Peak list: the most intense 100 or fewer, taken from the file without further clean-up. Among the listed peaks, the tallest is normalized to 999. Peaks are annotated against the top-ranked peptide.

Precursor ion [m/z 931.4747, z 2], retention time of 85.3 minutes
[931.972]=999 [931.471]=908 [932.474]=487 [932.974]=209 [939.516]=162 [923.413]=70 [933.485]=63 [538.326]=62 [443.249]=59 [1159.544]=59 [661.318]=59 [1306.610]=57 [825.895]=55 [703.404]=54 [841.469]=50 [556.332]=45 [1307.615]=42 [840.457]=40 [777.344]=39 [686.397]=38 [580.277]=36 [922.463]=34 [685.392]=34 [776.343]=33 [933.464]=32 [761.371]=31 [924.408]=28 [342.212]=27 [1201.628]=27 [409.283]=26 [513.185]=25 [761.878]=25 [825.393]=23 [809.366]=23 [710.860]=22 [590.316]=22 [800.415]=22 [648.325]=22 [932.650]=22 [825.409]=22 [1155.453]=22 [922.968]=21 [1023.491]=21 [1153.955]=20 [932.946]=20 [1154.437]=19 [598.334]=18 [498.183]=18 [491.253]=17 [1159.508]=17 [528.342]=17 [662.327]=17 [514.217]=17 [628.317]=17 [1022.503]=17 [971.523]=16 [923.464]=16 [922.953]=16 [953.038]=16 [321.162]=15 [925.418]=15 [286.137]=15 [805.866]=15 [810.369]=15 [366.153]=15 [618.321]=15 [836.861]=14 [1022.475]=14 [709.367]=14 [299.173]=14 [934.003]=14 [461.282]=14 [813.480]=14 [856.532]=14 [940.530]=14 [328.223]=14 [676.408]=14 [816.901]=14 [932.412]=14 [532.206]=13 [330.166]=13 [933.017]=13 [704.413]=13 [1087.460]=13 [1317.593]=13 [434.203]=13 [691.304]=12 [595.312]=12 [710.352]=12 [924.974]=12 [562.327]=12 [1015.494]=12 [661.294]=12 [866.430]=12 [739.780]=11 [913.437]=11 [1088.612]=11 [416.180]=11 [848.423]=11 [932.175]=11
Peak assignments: 931.972: precursor++ 13C | 931.471: precursor++ | 932.474: precursor++ 13C2 | 932.974: precursor++ 13C3 | 939.516: b8+ | 923.413: y8+ | 538.326: b5-H2O+ | 443.249: b4+ | 1159.544: y10+ | 661.318: y6+ | 1306.610: y11+ | 703.404: b6+ | 556.332: b5+ | 1307.615: y11+ 13C | 840.457: b7+ | 580.277: y10++ | 922.463: precursor-H2O++ | 685.392: b6-H2O+ | 776.343: y7+ | 924.408: y8+ 13C | 1201.628: b10+ | 825.393: y14++ | 922.968: precursor-H2O++ 13C | 491.253: internal ETLF | 528.342: a5+ | 662.327: y6+ 13C | 923.464: precursor-H2O++ 13C2 | 922.953: precursor-NH3++ | 925.418: y8+ 13C2 | 1022.475: y9+ | 330.166: internal VET | 704.413: b6+ 13C | 710.352: y12++ | 866.430: y15-NH3++ | 416.180: y4-NH3+
Possible identities:
#1 LVETLFHVFDLDNDGK (very high)
Calculated mass: 1860.9258 Da; Explained intensity: 75%; Observed mass: 1860.935 Da; Order taken from the database: L1-V2, E3-T4, L11-K16

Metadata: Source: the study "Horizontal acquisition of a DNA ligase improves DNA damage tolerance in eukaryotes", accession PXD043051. Origin (species): Adineta vaga. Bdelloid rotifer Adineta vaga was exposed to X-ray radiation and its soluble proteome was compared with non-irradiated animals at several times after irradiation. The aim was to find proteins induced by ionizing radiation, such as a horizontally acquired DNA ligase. Sample conditions: material: whole animal soluble protein extract. Cleavage enzyme: trypsin. Acquisition was done on timsTOF Pro.